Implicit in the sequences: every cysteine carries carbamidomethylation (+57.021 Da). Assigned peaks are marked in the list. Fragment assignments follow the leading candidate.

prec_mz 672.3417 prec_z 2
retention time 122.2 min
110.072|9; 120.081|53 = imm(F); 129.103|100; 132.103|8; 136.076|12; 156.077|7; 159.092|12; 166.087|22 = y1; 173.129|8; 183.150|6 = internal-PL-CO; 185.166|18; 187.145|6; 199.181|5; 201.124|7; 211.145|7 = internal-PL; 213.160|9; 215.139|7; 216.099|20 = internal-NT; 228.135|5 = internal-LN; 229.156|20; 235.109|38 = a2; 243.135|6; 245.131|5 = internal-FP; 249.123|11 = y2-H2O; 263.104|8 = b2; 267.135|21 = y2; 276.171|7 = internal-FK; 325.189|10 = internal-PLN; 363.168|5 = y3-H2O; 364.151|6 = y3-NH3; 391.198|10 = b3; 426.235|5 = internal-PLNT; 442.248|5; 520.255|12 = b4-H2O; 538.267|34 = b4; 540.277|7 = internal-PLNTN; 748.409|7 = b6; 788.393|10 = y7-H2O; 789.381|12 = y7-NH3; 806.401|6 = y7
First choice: DFKFPLNTNTF
ID confidence: secure
Molecular formula: C64H90N14O18; Calculated monoisotopic mass: 1342.6558 Da; Intensity explained: 58%; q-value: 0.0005; Termini: one end was not made by the enzyme; Order taken from the database: D1-F2, P5-L6, N7-N9

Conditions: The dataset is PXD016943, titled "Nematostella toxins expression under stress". Species sampled: Nematostella vectensis. Sample details: material: whole polyps (3 females pooled); strain: North Carolina population; treatment: control (20 °C, normal conditions). The protease used was trypsin. Spectra from Q Exactive, fragmentation method HCD.